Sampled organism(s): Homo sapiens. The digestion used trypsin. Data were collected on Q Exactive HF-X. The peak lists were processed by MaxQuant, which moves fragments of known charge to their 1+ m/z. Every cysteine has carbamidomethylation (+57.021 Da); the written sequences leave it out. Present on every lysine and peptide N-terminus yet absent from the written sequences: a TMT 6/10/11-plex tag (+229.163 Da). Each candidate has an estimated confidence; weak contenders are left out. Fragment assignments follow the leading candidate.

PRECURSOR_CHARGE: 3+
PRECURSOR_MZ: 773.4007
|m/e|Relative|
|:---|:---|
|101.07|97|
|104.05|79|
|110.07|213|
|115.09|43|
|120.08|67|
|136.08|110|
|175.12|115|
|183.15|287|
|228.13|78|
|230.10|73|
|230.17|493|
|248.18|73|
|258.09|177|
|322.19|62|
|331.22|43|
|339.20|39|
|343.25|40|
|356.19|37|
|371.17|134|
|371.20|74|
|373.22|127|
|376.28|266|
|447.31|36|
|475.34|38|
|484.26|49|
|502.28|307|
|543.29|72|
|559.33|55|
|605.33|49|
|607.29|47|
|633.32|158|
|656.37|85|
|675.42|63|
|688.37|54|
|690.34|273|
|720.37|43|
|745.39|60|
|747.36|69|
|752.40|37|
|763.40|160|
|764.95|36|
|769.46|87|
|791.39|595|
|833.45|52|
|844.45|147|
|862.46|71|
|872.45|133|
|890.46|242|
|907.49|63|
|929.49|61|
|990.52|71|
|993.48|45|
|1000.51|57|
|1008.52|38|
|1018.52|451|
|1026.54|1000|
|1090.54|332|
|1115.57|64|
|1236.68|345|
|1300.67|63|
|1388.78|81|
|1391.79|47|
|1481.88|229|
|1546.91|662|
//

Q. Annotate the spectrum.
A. y9-CH4SO = 1026.54 | b6 = 791.39 | tag ion = 230.17 | b8 = 1018.52 | y11-CH4SO = 1236.68 | y9 = 1090.54 | b3 = 502.28 | b5 = 690.34 | b7 = 890.46 | a6 = 763.40 | b4 = 633.32 | internal IPC = 371.17 | b7-H2O = 872.45 | y3 = 373.22 | y1 = 175.12 | imm. Q = 101.07 | y7-CH4SO = 769.46 | y6-CH4SO = 656.37 | imm. M = 104.05 | y5-CH4SO = 543.29 | a7 = 862.46 | a8 = 990.52 | b9 = 1115.57 | y11 = 1300.67 | y8-CH4SO = 929.49 | b8-H2O = 1000.51 | y7 = 833.45 | internal IPCL = 484.26 | a4 = 605.33 | y5 = 607.29 | y8 = 993.48 | y6 = 720.37 | internal QPI = 339.20 | y3-NH3 = 356.19

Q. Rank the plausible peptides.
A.
- GSQMGTVQPIPCLLSM(+15.99)PTR, very strong

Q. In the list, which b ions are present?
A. b3, b4, b5, b6, b7, b8 and b9.

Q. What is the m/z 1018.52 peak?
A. m/z 1018.52: b8, the first 8 residues (GSQMGTVQ), charge 1+.

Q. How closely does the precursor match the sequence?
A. The calculated m/z equals 773.4005; accordingly, the error equals +0.3 ppm.

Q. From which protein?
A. Constitutive coactivator of PPAR-gamma-like protein 1 (FAM120A, Q9NZB2), residues 520 to 538.